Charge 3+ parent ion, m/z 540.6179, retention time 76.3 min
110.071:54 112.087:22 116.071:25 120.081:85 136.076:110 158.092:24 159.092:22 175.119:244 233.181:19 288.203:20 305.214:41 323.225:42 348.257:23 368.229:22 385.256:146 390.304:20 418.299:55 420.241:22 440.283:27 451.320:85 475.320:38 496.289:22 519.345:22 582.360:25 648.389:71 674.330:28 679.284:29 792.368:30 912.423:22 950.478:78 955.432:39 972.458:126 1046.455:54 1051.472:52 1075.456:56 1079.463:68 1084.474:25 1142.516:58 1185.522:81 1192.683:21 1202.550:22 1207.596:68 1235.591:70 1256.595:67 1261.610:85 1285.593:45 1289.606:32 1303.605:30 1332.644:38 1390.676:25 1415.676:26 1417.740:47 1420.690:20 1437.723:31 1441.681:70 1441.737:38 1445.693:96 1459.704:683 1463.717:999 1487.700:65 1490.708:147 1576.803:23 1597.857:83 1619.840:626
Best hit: (+304.21)-ITEYLC(+57.02)EPLR, carrying a sodium ion in place of a proton (+21.982 Da) at an undetermined site
Confidence: 90%
Competing matches: nothing close
Observed mass: 1618.832 Da
Fragment matches:
| m/z | ion |
|---|---|
| 112.087 | imm. R-NH3 |
| 136.076 | imm. Y |
| 158.092 | y(1)-NH3+ |
| 175.119 | y(1)+ |
| 288.203 | y(2)+ |
| 305.214 | whole tag |
| 368.229 | y(3)-NH3+ |
| 385.256 | y(3)+ |
| 390.304 | a(1)+ |
| 418.299 | b(1)+ |
| 496.289 | y(4)-H2O+ |
| 519.345 | b(2)+ |
| 674.330 | y(5)+ |
| 950.478 | y(7)+ |
| 1084.474 | y(8)-NH3+ |
| 1185.522 | y(9)-NH3+ |
| 1202.550 | y(9)+ |
| 1207.596 | a(7)+ |
| 1235.591 | b(7)+ |
| 1332.644 | b(8)+ |
| 1619.840 | precursor+ |

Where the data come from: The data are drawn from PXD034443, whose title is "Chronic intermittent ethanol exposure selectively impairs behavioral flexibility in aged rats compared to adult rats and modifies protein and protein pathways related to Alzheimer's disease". The sample originates from Rattus norvegicus. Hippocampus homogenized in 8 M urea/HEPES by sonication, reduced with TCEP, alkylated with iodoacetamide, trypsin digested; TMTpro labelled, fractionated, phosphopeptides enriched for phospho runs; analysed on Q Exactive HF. The sample: material: hippocampus; time: aged (70 weeks old at start); tmt mix: ethanol gavage and water gavage rats; fraction: 3. Digestion protease: trypsin. Acquired on Q Exactive HF.